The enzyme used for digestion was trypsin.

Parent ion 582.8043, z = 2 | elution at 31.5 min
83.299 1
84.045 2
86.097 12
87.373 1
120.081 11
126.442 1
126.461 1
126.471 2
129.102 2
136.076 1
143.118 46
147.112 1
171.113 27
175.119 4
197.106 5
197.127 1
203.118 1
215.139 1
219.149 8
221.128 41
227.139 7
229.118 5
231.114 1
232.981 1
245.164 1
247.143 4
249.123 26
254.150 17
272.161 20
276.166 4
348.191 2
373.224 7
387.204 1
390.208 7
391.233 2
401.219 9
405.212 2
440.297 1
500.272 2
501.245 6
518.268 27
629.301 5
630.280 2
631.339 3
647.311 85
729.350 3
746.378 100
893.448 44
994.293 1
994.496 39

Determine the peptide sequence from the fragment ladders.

From precursor m/z 582.8043 and charge 2+, the neutral mass comes to 1163.594 Da.

y series, read from the C-terminus, starting from water plus a proton (19.018):
y1 175.119: +156.101 = R
y2 276.166: +101.047 = T
y3 390.208: +114.042 = N
y4 518.268: +128.060 = Q
y5 647.311: +129.043 = E
y6 746.378: +99.067 = V
y7 893.448: +147.070 = F
y8 994.496: +101.048 = T
Last y ion to MH+: 170.11 = maybe A + V, or G + L/I; order not shown

Start at 1.007 (a proton) and follow the b series from the N-terminus:
b2 171.113: +170.106 = maybe A + V, or G + L/I; order not shown
b3 272.161: +101.048 = T

The steps fix [170.106]TFVEQNTR, where a mass stands for residues that they leave open.

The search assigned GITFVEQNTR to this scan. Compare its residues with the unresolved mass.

- GI: calculated 170.106, observed 170.106
Calculated mass 1163.593 Da; observed 1163.594 Da.

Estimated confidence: high, 99%
Labelled peaks: {"imm E-H2O": 84.045, "imm L/I": 86.097, "imm F": 120.081, "a2": 143.118, "b2": 171.113, "y1": 175.119, "int. IT-H2O": 197.127, "int. IT": 215.139, "int. FV-CO": 219.149, "int. TF-CO": 221.128, "int. VE": 229.118, "int. TF-H2O": 231.114, "int. FV": 247.143, "int. TF": 249.123, "b3-H2O": 254.150, "b3": 272.161, "y2": 276.166, "int. TFV": 348.191, "y3": 390.208, "b4-H2O": 401.219, "y4-NH3": 501.245, "y4": 518.268, "y5-H2O": 629.301, "y5-NH3": 630.280, "y5": 647.311, "y6-NH3": 729.350, "y6": 746.378, "y7": 893.448, "y8": 994.496}